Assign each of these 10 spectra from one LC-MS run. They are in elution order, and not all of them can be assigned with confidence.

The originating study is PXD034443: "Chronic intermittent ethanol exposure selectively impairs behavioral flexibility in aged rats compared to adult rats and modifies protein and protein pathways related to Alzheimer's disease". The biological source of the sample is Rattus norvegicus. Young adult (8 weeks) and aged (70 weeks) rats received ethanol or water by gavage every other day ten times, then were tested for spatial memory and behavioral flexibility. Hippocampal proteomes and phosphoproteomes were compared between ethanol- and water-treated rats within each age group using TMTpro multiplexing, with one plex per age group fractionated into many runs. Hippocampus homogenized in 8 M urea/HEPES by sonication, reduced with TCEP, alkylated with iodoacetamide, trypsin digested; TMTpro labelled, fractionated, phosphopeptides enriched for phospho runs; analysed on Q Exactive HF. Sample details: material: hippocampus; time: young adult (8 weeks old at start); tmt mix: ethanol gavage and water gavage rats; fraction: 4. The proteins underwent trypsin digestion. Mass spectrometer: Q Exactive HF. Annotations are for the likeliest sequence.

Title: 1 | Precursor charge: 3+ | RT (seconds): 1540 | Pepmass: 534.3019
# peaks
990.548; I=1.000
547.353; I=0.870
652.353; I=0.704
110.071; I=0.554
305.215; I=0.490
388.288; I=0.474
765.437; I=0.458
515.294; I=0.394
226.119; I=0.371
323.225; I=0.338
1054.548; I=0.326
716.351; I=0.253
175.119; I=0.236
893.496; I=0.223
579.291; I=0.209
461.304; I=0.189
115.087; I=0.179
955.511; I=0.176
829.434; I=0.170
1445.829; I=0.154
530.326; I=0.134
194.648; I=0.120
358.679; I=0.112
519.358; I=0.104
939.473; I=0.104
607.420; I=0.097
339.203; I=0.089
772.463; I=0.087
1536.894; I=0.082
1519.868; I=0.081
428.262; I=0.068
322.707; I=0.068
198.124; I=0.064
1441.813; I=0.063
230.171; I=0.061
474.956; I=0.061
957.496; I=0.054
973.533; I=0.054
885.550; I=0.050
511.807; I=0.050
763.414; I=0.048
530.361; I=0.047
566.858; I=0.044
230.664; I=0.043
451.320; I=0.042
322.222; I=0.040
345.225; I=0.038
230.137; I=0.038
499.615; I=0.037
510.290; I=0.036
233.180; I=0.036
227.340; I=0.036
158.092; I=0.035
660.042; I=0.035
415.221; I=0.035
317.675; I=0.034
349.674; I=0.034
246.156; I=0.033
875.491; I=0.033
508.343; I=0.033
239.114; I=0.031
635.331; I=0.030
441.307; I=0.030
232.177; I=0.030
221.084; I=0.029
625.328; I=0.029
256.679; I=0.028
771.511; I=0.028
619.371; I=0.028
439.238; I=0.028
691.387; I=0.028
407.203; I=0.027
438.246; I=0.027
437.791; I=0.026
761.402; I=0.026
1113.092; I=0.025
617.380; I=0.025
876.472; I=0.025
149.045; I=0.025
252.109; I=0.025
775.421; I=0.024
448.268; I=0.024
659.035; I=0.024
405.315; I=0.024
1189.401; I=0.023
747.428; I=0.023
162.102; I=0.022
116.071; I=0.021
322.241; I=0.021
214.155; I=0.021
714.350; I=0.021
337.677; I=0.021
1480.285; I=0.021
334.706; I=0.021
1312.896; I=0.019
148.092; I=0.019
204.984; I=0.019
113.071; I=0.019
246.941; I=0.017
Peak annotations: 175.119 y1 +R; 246.156 y2 +A; 345.225 y3 +V; 579.291 y5 +SM[Oxidation]; 716.351 y6 +H; 358.679 y6²⁺; 829.434 y7 +L; 415.221 y7²⁺; 957.496 y8 +Q; 1054.548 y9 +P; 547.353 b2 +NK[TMTpro]; 322.707 b3²⁺ +P; 772.463 b4 +Q; 885.550 b5 +L; 511.807 b6²⁺ +H; 158.092 y1-NH3; 428.262 y4-CH4SO; 515.294 y5-CH4SO; 652.353 y6-CH4SO; 349.674 y6-H2O²⁺; 765.437 y7-CH4SO; 893.496 y8-CH4SO; 990.548 y9-CH4SO; 530.326 b2-NH3; 519.358 a2; 339.203 int PQL; 110.071 imm H; 305.215 cleaved tag
Peptide: NK[TMTpro]PQLHSM[Oxidation]VAR, probability 0.99
Explained intensity: 62%
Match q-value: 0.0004
Neutral mass: 1599.884 Da
Order not fixed by the main ion series: N1-K2, S7-M8

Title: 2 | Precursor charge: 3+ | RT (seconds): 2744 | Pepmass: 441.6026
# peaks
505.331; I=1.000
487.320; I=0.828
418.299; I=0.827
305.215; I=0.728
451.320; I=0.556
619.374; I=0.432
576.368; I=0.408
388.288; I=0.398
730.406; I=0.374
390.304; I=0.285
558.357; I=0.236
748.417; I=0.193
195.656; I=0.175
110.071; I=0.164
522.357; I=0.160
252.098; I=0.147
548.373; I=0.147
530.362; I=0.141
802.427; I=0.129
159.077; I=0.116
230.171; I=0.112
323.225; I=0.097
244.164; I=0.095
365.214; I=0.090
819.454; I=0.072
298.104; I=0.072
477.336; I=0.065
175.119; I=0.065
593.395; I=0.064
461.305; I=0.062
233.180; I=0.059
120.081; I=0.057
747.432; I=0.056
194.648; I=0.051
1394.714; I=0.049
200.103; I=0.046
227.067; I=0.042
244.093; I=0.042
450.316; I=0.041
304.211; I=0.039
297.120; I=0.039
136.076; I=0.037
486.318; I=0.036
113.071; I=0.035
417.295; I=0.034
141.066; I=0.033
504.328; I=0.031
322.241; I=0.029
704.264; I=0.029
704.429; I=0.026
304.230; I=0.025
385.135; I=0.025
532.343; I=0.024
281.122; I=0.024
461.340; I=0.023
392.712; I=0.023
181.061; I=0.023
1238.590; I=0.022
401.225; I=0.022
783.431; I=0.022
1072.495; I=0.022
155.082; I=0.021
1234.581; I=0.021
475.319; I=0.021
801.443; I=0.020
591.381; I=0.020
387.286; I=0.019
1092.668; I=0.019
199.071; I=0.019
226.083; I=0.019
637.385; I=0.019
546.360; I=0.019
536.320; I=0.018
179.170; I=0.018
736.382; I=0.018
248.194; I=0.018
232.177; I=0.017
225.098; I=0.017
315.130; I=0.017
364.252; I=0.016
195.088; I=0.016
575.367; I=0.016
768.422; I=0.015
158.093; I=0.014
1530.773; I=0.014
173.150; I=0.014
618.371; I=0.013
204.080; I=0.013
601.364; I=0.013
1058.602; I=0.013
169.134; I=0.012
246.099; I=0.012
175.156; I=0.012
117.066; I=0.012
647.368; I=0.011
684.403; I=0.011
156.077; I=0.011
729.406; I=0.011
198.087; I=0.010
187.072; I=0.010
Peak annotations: 451.320 y1 +K[TMTpro]; 522.357 y2 +A; 619.374 y3 +D[Dehydrated]; 747.432 y4 +Q; 418.299 b1 +[TMTpro]-I; 505.331 b2 +S; 576.368 b3 +A; 704.429 b4 +Q; 801.443 b5 +D[Dehydrated]; 601.364 y3-H2O; 730.406 y4-NH3; 365.214 y4-H2O²⁺; 401.225 y5-NH3²⁺; 487.320 b2-H2O; 558.357 b3-H2O; 783.431 b5-H2O; 390.304 a1; 477.336 a2; 548.373 a3; 141.066 int SA-H2O; 159.077 int SA; 198.087 int QD[Dehydrated]-CO; 200.103 int AQ; 226.083 int QD[Dehydrated]; 297.120 int AQD[Dehydrated]; 305.215 cleaved tag
Peptide: [TMTpro]-ISAQD[Dehydrated]AK[TMTpro], probability 0.90
Explained intensity: 66%
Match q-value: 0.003
Neutral mass: 1321.786 Da
Order not fixed by the main ion series: none

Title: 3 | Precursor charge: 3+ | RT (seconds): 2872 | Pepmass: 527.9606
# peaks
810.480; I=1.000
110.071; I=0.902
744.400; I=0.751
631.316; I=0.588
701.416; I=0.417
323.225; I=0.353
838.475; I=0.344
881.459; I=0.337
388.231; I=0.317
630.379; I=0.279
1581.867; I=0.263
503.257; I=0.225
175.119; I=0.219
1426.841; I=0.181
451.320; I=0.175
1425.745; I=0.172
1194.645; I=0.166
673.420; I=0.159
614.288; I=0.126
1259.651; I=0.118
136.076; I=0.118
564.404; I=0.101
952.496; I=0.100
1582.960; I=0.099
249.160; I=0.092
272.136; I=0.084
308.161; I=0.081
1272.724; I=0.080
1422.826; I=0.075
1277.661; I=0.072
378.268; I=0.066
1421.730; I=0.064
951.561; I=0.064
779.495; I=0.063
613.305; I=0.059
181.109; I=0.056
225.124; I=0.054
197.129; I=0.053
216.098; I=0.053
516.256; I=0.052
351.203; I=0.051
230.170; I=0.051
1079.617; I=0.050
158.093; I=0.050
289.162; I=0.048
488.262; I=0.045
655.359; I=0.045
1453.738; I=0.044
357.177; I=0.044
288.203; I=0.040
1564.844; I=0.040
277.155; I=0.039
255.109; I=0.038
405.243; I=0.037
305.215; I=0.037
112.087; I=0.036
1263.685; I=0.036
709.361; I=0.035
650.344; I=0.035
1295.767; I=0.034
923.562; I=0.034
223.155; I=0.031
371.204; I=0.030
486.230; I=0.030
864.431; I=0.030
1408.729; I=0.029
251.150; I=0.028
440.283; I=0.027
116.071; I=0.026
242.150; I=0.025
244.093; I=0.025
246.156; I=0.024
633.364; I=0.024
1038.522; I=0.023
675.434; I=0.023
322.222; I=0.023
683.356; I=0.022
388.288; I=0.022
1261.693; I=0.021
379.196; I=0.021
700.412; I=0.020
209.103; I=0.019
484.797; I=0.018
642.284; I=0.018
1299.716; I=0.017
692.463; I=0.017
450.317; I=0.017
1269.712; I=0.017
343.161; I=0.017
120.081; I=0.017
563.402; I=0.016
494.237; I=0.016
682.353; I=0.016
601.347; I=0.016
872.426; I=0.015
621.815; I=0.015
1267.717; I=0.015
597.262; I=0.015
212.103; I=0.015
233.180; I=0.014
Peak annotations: 175.119 y1 +R; 289.162 y2 +N; 388.231 y3 +V; 503.257 y4 +D; 631.316 y5 +Q; 744.400 y6 +L; 881.459 y7 +H; 952.496 y8 +A; 630.379 b3 +[TMTpro]-Q[Ammonia-loss]LT; 701.416 b4 +A; 838.475 b5 +H; 951.561 b6 +L; 1079.617 b7 +Q; 1194.645 b8 +D; 158.093 y1-NH3; 272.136 y2-NH3; 371.204 y3-NH3; 486.230 y4-NH3; 613.305 y5-H2O; 614.288 y5-NH3; 864.431 y7-NH3; 673.420 a4; 810.480 a5; 923.562 a6; 1581.867 precursor; 181.109 int AH-CO; 209.103 int AH; 216.098 int QD-CO; 223.155 int HL-CO; 242.150 int LQ; 244.093 int QD; 251.150 int HL; 343.161 int QDV; 357.177 int LQD; 494.237 int HLQD; 110.071 imm H; 112.087 imm R-NH3; 305.215 cleaved tag
Peptide: [TMTpro]-Q[Ammonia-loss]LTAHLQDVNR, probability 0.70
Neutral mass: 1580.860 Da

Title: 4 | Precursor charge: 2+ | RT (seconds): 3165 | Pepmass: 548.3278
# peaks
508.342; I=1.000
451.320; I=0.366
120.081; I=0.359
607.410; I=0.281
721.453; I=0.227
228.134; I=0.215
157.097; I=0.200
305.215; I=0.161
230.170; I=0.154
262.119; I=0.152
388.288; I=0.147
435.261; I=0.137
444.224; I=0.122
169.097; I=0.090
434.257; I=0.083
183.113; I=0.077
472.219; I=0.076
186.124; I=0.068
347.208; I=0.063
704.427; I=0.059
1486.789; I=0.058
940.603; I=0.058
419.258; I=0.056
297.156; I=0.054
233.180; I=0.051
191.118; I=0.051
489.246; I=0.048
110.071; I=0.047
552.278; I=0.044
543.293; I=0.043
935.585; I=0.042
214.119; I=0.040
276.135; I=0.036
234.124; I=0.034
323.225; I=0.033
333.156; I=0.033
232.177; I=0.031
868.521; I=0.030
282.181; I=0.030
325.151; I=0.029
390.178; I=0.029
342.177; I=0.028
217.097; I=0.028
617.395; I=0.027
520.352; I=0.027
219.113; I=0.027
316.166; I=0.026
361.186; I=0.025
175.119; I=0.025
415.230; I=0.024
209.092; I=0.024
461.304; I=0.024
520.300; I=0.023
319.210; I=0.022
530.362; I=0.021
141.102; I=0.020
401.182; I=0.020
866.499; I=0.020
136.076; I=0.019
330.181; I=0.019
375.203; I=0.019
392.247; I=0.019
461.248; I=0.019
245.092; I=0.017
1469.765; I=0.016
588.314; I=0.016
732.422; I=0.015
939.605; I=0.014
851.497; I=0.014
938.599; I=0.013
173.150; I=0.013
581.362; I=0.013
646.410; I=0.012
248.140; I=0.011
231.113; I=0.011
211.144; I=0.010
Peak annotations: 451.320 y1 +K[TMTpro]; 508.342 y2 +G; 607.410 y3 +V; 721.453 y4 +N; 868.521 y5 +F; 157.097 b2 +VG; 228.134 b3 +A; 375.203 b4 +F; 489.246 b5 +N; 588.314 b6 +V; 704.427 y4-NH3; 851.497 y5-NH3; 472.219 b5-NH3; 347.208 a4; 461.248 a5; 186.124 int NV-CO; 191.118 int AF-CO; 214.119 int NV; 219.113 int AF; 234.124 int FN-CO; 262.119 int FN; 276.135 int GAF; 333.156 int AFN; 361.186 int FNV; 390.178 int GAFN; 120.081 imm F; 305.215 cleaved tag
Peptide: VGAFNVGK[TMTpro], probability 0.99
Explained intensity: 65%
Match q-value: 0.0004
Neutral mass: 1094.641 Da
Order not fixed by the main ion series: V1-G2

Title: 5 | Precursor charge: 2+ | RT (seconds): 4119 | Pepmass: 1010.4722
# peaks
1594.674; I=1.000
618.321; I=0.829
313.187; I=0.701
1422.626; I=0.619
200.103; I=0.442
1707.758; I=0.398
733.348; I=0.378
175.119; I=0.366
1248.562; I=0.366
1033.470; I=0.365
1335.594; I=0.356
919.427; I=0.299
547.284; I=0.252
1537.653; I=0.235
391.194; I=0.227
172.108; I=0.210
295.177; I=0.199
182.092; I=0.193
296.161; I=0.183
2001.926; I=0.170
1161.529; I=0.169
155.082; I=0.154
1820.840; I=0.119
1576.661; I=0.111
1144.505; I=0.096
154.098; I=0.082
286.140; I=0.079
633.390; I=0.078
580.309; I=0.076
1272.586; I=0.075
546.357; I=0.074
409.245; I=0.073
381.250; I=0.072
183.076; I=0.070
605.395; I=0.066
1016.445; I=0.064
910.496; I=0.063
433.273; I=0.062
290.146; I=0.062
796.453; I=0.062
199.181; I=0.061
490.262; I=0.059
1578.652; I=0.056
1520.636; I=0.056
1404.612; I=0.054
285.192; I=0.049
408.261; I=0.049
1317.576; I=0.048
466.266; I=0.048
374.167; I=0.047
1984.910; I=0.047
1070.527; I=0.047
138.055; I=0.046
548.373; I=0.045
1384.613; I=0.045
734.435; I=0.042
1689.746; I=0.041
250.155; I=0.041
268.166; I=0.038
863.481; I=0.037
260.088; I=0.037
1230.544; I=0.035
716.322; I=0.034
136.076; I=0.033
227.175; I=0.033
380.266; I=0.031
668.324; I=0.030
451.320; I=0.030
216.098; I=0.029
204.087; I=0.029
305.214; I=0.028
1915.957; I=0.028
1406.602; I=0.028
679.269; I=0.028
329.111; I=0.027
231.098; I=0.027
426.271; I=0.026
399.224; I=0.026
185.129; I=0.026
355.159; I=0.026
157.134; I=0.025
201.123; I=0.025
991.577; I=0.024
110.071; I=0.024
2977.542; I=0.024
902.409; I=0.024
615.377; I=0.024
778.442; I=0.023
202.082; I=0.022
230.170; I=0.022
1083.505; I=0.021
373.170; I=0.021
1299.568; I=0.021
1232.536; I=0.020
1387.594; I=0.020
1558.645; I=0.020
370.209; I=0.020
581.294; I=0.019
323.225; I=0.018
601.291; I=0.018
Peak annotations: 175.119 y1 +R; 290.146 y2 +D; 391.194 y3 +T; 490.262 y4 +V; 547.284 y5 +G; 618.321 y6 +A; 733.348 y7 +D; 919.427 y8 +W; 1033.470 y9 +N; 1161.529 y10 +Q; 1248.562 y11 +S; 1335.594 y12 +S; 1422.626 y13 +S; 1537.653 y14 +D; 1594.674 y15 +G; 1707.758 y16 +L; 1820.840 y17 +L; 200.103 b2 +QA; 313.187 b3 +L; 426.271 b4 +L; 374.167 y3-NH3; 601.291 y6-NH3; 716.322 y7-NH3; 902.409 y8-NH3; 1016.445 y9-NH3; 1144.505 y10-NH3; 1230.544 y11-H2O; 1317.576 y12-H2O; 1404.612 y13-H2O; 1520.636 y14-NH3; 1576.661 y15-H2O; 1689.746 y16-H2O; 182.092 b2-H2O; 183.076 b2-NH3; 295.177 b3-H2O; 296.161 b3-NH3; 408.261 b4-H2O; 409.245 b4-NH3; 466.266 b5-NH3; 580.309 b6-H2O; 581.294 b6-NH3; 668.324 b7-NH3; 1083.505 b11-H2O; 1384.613 b13-H2O; 172.108 a2; 285.192 a3; 157.134 int AL-CO; 185.129 int AL; 199.181 int LL-CO; 201.123 int VT; 216.098 int SQ; 227.175 int LL; 260.088 int GDS; 286.140 int LGD; 373.170 int LGDS; 399.224 int LLGD
Peptide: QALLGDSSSQNWDAGVTDR, probability 0.99
Explained intensity: 83%
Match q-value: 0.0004
Neutral mass: 2018.930 Da
Order not fixed by the main ion series: Q1-A2

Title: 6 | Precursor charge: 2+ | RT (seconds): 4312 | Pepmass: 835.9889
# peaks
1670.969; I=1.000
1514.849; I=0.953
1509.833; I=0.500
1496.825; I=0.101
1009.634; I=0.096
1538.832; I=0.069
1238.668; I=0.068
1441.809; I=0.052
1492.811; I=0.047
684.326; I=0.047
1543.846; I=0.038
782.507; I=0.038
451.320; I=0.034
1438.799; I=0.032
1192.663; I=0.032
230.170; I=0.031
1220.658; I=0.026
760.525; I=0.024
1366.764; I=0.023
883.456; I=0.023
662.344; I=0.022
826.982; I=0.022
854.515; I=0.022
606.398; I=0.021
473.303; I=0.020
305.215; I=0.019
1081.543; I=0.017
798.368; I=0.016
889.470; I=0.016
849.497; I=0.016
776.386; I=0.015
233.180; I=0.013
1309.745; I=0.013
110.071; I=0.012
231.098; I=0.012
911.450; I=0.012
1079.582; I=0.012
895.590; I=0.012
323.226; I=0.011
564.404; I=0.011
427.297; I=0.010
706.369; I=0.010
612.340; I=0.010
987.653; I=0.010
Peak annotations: 451.320 y1 +K[TMTpro]; 564.404 y2 +L; 760.525 y4 +PV; 987.653 y6 +NI; 1309.745 y9 +GQD[Cation:Na]; 684.326 b4; 798.368 b5 +N; 911.450 b6 +I; 1220.658 b9 +PVL; 883.456 a6; 1192.663 a9; 826.982 precursor-H2O²⁺; 1670.969 precursor; 305.215 cleaved tag
Peptide: [TMTpro]-GGQDNIPVLK[TMTpro] plus a sodium ion in place of a proton (+21.982 Da), site not determined, probability 0.40
Neutral mass: 1669.963 Da

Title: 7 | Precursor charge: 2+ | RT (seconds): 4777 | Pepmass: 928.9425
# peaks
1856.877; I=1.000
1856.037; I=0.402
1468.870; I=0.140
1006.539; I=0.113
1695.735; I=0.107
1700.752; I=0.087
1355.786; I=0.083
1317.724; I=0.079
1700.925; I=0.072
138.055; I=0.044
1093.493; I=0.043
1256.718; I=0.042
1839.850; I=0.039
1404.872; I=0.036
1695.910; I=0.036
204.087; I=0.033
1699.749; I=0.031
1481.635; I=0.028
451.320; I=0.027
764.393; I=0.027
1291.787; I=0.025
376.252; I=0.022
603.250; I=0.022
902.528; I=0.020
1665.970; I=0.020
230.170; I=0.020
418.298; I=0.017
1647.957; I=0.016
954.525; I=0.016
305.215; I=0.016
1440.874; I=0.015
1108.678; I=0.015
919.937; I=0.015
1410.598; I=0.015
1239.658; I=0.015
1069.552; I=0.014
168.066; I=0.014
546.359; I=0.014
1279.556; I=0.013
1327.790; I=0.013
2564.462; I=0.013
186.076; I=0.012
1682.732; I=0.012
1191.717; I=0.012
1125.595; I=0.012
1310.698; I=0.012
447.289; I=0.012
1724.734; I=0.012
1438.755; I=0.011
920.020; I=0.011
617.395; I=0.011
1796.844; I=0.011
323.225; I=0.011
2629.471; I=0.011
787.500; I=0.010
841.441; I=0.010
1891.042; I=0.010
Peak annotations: 603.250 y4; 1093.493 y8; 1279.556 y10 +AD; 1410.598 y11 +M; 1481.635 y12 +A; 376.252 b1 +[TMTpro]-A; 447.289 b2 +A; 764.393 b5 +MAD; 1125.595 b8 +TFL; 919.937 precursor-H2O²⁺; 1856.877 precursor; 305.215 cleaved tag
Peptide: [TMTpro]-AAMADTFLEHMC[Carbamidomethyl]R, probability 0.90
Explained intensity: 41%
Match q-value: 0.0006
Neutral mass: 1855.870 Da
Order not fixed by the main ion series: A4-D5, T6-L8, H10-R13

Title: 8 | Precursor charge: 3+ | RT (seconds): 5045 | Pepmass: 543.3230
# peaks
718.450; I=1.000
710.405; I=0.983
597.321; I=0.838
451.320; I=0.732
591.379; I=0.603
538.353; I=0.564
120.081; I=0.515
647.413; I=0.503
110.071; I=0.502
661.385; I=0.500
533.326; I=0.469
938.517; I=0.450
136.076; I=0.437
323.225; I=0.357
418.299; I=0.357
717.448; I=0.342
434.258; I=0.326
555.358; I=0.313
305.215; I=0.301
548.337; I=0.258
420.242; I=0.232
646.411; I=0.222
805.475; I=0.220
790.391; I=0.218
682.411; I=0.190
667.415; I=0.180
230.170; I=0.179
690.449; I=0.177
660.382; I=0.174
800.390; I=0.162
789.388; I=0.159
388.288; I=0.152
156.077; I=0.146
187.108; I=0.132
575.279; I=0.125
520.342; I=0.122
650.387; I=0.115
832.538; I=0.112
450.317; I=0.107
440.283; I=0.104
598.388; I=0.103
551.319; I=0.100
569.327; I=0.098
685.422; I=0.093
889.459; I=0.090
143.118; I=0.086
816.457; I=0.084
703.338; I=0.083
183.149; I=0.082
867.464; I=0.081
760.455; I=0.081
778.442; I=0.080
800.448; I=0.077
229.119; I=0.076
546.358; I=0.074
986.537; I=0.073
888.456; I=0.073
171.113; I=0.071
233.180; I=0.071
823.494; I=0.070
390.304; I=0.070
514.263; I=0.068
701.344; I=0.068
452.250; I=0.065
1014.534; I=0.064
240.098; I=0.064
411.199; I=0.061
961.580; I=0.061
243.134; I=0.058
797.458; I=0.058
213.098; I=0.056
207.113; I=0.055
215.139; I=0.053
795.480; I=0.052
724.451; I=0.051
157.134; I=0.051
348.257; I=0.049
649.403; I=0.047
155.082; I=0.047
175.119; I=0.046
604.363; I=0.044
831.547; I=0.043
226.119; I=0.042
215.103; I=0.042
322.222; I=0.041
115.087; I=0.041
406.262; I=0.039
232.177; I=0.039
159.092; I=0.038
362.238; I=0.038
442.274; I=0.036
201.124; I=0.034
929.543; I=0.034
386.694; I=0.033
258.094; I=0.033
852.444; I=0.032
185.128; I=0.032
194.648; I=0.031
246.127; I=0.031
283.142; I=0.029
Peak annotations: 451.320 y1 +K[TMTpro]; 520.342 y2 +S[Dehydrated]; 591.379 y3 +A; 690.449 y4 +V; 805.475 y5 +D; 434.258 b1 +[TMTpro]-E; 597.321 b2 +Y; 710.405 b3 +L; 823.494 b4 +I; 938.517 b5 +D; 406.262 a1; 569.327 a2; 682.411 a3; 136.076 imm Y; 305.215 cleaved tag
Peptide: [TMTpro]-EYLIDVAS[Dehydrated]K[TMTpro], probability 0.55
Neutral mass: 1626.947 Da

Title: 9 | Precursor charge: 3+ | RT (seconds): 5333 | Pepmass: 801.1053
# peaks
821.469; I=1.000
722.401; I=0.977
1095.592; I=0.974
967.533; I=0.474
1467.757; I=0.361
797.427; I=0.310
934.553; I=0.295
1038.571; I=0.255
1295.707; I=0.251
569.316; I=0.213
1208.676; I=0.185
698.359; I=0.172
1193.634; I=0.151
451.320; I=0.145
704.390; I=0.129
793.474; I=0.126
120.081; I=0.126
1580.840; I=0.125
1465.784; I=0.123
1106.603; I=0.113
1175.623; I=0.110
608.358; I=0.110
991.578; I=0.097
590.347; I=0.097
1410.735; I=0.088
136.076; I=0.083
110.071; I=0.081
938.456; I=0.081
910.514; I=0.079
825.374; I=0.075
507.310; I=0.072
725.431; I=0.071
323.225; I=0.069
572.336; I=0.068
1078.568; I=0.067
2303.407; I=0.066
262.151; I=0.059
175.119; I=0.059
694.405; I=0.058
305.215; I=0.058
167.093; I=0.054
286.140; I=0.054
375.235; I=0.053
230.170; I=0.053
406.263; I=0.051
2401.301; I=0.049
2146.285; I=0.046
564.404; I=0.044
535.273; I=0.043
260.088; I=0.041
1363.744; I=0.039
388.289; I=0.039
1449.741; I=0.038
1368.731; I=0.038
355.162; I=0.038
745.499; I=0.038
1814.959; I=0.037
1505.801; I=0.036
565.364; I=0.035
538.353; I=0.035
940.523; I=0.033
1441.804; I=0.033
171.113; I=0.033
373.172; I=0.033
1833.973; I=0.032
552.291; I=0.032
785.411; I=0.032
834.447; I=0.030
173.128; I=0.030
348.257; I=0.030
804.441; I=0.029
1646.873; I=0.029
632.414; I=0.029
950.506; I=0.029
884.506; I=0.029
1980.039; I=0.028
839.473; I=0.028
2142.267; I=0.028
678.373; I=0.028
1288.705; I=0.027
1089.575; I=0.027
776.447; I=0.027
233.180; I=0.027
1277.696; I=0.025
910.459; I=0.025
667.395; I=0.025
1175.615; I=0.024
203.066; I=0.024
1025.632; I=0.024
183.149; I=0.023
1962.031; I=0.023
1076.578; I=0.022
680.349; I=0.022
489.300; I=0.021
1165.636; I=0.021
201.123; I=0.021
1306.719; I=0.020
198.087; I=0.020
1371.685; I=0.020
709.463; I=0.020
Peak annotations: 175.119 y1 +R; 262.151 y2 +S; 375.235 y3 +L; 569.316 y4 +H[Carbamidomethyl]; 698.359 y5 +E; 797.427 y6 +V; 910.514 y7 +I; 967.533 y8 +G; 1038.571 y9 +A; 1095.592 y10 +G; 1208.676 y11 +L; 1295.707 y12 +S; 1410.735 y13 +D; 1467.757 y14 +G; 1580.840 y15 +L; 406.263 b1 +[TMTpro]-T; 507.310 b2 +T; 608.358 b3 +T; 722.401 b4 +N; 821.469 b5 +V; 934.553 b6 +L; 991.578 b7 +G; 1106.603 b8 +D; 1193.634 b9 +S; 1306.719 b10 +L; 1363.744 b11 +G; 552.291 y4-NH3; 680.349 y5-H2O; 950.506 y8-NH3; 1078.568 y10-NH3; 1277.696 y12-H2O; 1449.741 y14-H2O; 489.300 b2-H2O; 590.347 b3-H2O; 704.390 b4-H2O; 804.441 b5-NH3; 1089.575 b8-NH3; 1175.623 b9-H2O; 1288.705 b10-H2O; 694.405 a4; 793.474 a5; 1165.636 a9; 2401.301 precursor; 171.113 int LG; 173.128 int SL-CO; 201.123 int SL; 203.066 int DS; 260.088 int GDS; 286.140 int LGD; 373.172 int LGDS; 110.071 imm H; 305.215 cleaved tag
Peptide: [TMTpro]-TTTNVLGDSLGAGIVEH[Carbamidomethyl]LSR, probability 0.90
Explained intensity: 79%
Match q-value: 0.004
Neutral mass: 2400.294 Da
Order not fixed by the main ion series: none

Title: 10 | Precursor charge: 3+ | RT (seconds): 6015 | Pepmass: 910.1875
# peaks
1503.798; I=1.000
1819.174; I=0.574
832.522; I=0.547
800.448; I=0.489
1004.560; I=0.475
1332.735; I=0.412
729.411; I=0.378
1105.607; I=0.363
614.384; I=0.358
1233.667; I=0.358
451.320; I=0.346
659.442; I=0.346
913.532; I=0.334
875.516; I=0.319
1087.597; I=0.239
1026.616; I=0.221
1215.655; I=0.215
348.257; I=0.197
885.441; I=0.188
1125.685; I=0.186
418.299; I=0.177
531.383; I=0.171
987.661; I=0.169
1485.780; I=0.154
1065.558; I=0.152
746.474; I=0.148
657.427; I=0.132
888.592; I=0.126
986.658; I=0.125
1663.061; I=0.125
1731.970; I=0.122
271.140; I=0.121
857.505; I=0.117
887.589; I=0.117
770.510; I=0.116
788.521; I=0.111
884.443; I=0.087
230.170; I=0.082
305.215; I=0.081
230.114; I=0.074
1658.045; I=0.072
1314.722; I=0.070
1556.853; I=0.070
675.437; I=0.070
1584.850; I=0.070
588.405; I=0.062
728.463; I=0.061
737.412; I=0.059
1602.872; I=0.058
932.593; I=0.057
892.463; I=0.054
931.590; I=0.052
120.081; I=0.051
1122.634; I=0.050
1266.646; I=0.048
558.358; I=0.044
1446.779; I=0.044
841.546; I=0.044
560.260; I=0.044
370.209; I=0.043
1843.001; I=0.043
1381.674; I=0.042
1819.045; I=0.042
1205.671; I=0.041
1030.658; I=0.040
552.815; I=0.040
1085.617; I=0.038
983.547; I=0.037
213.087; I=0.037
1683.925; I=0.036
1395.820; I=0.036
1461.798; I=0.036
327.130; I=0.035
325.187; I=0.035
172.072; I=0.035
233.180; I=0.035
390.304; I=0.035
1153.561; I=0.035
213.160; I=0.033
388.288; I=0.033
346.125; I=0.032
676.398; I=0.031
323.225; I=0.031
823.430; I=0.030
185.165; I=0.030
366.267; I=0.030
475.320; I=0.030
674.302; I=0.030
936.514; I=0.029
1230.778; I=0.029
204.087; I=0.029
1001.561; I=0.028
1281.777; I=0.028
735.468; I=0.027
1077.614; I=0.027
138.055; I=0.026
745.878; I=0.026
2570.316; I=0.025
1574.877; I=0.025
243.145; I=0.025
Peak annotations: 451.320 y1 +K[TMTpro]; 614.384 y2 +Y; 729.411 y3 +D; 800.448 y4 +A; 913.532 y5 +L; 1026.616 y6 +I; 1125.685 y7 +V; 1281.777 y9 +GV; 1395.820 y10 +N; 418.299 b1 +[TMTpro]-L; 531.383 b2 +I; 659.442 b3 +Q; 746.474 b4 +S; 875.516 b5 +E; 1004.560 b6 +E; 1105.607 b7 +T; 1233.667 b8 +Q; 1332.735 b9 +V; 1446.779 b10 +N; 1503.798 b11 +G; 1602.872 b12 +V; 728.463 b4-H2O; 857.505 b5-H2O; 1087.597 b7-H2O; 1215.655 b8-H2O; 1314.722 b9-H2O; 1485.780 b11-H2O; 1584.850 b12-H2O; 1683.925 b13-H2O; 390.304 a1; 1077.614 a7; 1205.671 a8; 1574.877 a12; 172.072 int NG; 185.165 int VI-CO; 213.160 int VI; 230.114 int TQ; 271.140 int VNG; 346.125 int SEE; 370.209 int VNGV; 305.215 cleaved tag
Peptide: [TMTpro]-LIQSEETQVNGVVILADYK[TMTpro] as its M+1 isotope, probability 0.99
Explained intensity: 62%
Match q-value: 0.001
Neutral mass: 2727.541 Da (M+1 peak)
Order not fixed by the main ion series: none